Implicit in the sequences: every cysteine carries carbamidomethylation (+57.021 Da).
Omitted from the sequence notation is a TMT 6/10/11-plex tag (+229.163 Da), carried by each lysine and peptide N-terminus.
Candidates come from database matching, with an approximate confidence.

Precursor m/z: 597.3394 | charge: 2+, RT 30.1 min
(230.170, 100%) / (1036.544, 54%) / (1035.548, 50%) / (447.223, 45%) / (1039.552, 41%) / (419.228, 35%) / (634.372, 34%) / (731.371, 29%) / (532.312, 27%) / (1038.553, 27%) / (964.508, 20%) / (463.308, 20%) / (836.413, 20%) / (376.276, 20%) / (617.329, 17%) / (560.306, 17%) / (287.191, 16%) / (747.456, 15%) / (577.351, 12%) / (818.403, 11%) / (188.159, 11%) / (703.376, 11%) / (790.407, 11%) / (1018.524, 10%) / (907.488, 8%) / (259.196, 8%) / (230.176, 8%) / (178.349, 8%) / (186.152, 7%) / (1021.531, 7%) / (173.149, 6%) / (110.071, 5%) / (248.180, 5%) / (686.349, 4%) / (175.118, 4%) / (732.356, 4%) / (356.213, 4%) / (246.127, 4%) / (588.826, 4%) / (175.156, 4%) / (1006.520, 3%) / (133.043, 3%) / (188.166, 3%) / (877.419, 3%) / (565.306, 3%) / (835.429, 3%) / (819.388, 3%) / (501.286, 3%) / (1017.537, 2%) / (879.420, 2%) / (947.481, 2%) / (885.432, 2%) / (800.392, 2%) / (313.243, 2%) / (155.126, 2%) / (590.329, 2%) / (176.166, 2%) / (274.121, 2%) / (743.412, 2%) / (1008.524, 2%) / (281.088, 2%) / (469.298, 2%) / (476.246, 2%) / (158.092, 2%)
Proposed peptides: {"GCLGNSK": "very high, 99%"}
Molecular formula: C44[13C]8H90N12[15N]2O15S
Explained intensity: 56%
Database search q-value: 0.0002
Precursor neutral mass: 1192.664 Da
Peaks accounted for: {"376.276": "y1 +K", "463.308": "y2 +S", "577.351": "y3 +N", "634.372": "y4 +G", "747.456": "y5 +L", "907.488": "y6 +C", "287.191": "b1 +G", "447.223": "b2 +C", "560.306": "b3 +L", "617.329": "b4 +G", "731.371": "b5 +N", "818.403": "b6 +S", "800.392": "b6-H2O", "259.196": "a1", "419.228": "a2", "532.312": "a3", "703.376": "a5", "790.407": "a6", "588.826": "prec-NH3^2", "246.127": "CL-CO internal", "274.121": "CL internal", "133.043": "C(cam) immonium", "230.170": "cleaved tag"}

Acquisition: Organisms in this study: Homo sapiens and Mus musculus. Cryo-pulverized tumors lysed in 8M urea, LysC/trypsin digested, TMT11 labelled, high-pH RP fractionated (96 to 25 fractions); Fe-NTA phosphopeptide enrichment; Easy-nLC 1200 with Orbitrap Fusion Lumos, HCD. The sample: material: patient-derived xenograft tumor; clinical group: ER-positive breast cancer; fraction: 05. Cleavage enzyme: trypsin. The experiment used HCD for fragmentation.